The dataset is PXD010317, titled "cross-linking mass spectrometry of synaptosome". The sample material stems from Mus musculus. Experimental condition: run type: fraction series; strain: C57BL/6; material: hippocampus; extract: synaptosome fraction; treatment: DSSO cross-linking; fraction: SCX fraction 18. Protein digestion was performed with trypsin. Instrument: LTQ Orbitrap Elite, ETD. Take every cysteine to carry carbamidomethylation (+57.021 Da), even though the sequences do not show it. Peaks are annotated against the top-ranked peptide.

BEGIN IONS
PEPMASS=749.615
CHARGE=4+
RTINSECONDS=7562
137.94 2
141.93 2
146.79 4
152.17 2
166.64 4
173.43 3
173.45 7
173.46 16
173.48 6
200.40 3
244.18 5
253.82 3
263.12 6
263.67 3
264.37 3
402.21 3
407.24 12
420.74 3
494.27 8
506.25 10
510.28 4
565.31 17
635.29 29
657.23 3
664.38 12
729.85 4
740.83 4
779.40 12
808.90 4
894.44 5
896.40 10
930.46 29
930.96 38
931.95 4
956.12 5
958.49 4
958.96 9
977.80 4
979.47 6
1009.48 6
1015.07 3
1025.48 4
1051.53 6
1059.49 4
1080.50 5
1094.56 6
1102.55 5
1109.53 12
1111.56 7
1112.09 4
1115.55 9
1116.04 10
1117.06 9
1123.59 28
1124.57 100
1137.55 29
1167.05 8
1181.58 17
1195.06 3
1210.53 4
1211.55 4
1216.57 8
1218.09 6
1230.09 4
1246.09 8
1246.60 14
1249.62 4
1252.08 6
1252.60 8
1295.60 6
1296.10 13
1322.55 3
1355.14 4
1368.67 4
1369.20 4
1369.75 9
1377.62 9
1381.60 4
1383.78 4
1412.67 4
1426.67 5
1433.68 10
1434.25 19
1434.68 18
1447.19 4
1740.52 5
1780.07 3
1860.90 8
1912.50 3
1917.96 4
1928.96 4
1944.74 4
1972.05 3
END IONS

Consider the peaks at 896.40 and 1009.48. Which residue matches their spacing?
The residue matching the gap of 113.08 is leucine or isoleucine (L/I), residue mass 113.08.

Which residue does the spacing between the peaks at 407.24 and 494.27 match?
Delta = 87.03; match: serine (S) (residue mass 87.03).

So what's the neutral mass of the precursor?
2994.431 Da, which is the difference m/z − 1.00728 multiplied by 4.

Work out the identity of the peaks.
244.18 → z2
407.24 → z3
494.27 → z4
565.31 → z5
664.38 → z6
779.40 → z7
1025.48 → z9
1210.53 → z11
930.46 → z17++
958.96 → z18++
1124.57 → z21++
1181.58 → z22++
1246.09 → z23++
263.12 → c2
506.25 → c4
635.29 → c5
896.40 → c7
1009.48 → c8
1137.55 → c10
808.90 → c14++
1109.53 → c20++
1167.05 → c21++
1216.57 → c22++
1252.08 → c23++
1295.60 → c24++
1433.68 → c26++
956.12 → c26+++
1211.55 → z11+H
930.96 → z17++ M+1
1246.60 → z23++ M+1
1296.10 → c24++ M+1

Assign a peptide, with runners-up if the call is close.
NMSRENFLAGRPPELGQGDMDVASYLK (0.99)

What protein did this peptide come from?
L-fucose kinase (Fcsk, Q7TMC8), residues 275 to 301 (not unique: other genes encoding it, 1).

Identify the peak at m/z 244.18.
The ion observed at m/z 244.18 is z2. It represents the last 2 residues (LK), charge 1+.